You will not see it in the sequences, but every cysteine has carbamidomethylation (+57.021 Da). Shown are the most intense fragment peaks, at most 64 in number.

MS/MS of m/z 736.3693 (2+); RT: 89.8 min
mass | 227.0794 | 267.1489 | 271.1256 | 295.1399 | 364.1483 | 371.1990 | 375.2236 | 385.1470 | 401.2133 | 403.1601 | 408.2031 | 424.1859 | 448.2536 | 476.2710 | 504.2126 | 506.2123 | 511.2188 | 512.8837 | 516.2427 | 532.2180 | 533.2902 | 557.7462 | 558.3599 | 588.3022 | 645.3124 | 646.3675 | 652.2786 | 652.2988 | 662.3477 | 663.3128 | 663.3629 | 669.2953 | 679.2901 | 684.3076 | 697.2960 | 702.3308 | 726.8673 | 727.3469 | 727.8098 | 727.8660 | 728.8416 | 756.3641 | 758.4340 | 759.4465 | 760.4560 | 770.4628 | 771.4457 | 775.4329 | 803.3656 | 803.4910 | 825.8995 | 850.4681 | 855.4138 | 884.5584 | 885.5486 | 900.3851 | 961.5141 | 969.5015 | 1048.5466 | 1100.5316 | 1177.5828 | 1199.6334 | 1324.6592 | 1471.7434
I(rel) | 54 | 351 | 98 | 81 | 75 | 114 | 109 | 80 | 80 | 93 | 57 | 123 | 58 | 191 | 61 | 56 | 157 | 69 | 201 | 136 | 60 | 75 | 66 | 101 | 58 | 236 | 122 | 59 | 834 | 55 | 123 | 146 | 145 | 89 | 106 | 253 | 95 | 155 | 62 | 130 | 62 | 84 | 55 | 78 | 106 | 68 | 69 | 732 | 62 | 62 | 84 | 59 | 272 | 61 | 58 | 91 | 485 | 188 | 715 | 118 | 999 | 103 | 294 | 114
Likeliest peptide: FFESWLWTDIK
Reliability: high, 99%
Other contenders: nothing close
Mods: none | Theoretical neutral mass: 1470.7184 Da | Backbone bonds with an ion: 8 of 10 | Observed mass: 1470.724 Da | Residues whose order the peaks leave open: D9-K11
Fragment matches: 267.1489 [a2], 295.1399 [b2], 364.1483 [internal-FES], 375.2236 [y3], 385.1470 [internal-ESW-H2O], 403.1601 [internal-ESW], 424.1859 [b3], 476.2710 [y4], 511.2188 [b4], 516.2427 [internal-ESWL], 662.3477 [y5], 679.2901 [b5-H2O], 697.2960 [b5], 775.4329 [y6], 961.5141 [y7], 1048.5466 [y8], 1177.5828 [y9], 1324.6592 [y10]

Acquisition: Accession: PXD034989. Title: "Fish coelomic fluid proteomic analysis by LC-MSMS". The protein sample was treated with trypsin for digestion. Measured on timsTOF Pro.